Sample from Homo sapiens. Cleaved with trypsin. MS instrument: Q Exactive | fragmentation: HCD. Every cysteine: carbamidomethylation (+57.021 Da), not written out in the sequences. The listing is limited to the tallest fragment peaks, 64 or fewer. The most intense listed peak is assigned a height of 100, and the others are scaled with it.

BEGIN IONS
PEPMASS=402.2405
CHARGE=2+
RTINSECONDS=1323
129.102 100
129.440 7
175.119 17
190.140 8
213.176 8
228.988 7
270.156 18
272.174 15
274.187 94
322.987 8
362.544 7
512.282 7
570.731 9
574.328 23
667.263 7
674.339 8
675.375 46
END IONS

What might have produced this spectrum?
  KTGKDVR (99%)

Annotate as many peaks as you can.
{"y1": 175.119, "y2": 274.187, "b5-H2O": 512.282, "y5": 574.328, "y6": 675.375}

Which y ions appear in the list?
y1, y2, y5 and y6.